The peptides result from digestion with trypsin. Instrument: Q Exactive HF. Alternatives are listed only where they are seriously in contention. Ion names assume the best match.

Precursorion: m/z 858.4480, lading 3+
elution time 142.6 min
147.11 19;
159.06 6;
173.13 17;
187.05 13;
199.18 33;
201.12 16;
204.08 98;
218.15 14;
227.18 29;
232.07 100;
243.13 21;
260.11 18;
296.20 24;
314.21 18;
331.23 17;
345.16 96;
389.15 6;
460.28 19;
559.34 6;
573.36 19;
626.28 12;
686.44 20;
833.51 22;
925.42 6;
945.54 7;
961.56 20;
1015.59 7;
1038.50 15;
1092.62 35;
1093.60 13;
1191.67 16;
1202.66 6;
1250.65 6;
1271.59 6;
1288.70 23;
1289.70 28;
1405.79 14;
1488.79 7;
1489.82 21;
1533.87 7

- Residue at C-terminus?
  The residue is lysine (K).

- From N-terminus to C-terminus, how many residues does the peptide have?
  Number of residues: 22.

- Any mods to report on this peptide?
  Yes, it is modified: carbamidomethylation on C1.

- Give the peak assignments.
  147.11 is y(1), 199.18 is int(IL-CO), 201.12 is y(2)-NH3, 204.08 is a(2), 218.15 is y(2), 227.18 is int(IL), 232.07 is b(2), 243.13 is int(LE), 260.11 is int(MQ), 314.21 is y(3)-NH3, 331.23 is y(3), 345.16 is b(3), 389.15 is int(MEQ), 460.28 is y(4), 573.36 is y(5), 626.28 is b(11)-H2O 2+, 686.44 is y(6), 833.51 is y(7), 961.56 is y(8), 1092.62 is y(9), 1191.67 is y(10), 1533.87 is y(13)

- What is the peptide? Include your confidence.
  C[Carbamidomethyl]ALMEQVAHQTIVMQFILELAK (99%)

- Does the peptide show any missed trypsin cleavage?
  It has none.

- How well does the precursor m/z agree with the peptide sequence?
  The computed m/z is 858.4478; the error is therefore +0.2 ppm.

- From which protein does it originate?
  Hsp90 co-chaperone Cdc37 (CDC37, Q16543), residues 203 to 224.